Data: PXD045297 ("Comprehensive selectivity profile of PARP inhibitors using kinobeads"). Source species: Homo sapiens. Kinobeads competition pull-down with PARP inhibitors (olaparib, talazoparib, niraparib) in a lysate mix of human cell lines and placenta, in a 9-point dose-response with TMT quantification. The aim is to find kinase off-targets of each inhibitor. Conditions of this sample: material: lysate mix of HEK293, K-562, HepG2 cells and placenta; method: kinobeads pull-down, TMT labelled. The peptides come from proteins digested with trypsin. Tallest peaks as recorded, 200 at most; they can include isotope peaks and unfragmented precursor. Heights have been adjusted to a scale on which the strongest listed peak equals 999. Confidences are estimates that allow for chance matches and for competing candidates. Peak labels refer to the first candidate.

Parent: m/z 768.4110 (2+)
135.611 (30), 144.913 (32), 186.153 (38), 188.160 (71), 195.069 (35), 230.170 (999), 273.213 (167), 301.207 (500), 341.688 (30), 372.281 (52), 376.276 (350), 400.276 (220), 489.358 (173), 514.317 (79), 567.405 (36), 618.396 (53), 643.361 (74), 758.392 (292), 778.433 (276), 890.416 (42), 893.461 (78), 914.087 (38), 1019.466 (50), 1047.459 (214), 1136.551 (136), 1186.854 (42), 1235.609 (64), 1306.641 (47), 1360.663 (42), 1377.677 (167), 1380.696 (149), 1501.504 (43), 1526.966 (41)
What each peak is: 376.28 (y_1), 489.36 (y_2), 618.40 (y_3), 778.43 (y_4), 893.46 (y_5), 1136.55 (y_7), 1235.61 (y_8), 301.21 (b_1), 400.28 (b_2), 514.32 (b_3), 643.36 (b_4), 758.39 (b_5), 1047.46 (b_7), 273.21 (a_1), 372.28 (a_2), 1019.47 (a_7), 230.17 (cleaved tag)
First choice: [TMT6plex]-AVNEDC[Carbamidomethyl]ELK[TMT6plex]
Probability correct: 99%
Mods: a TMT 6/10/11-plex tag on the N-terminus, carbamidomethylation on C6 and a TMT 6/10/11-plex tag on K9
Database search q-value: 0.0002
Measured neutral mass: 1534.807 Da
Specificity: one end was not made by the enzyme
Order taken from the database: none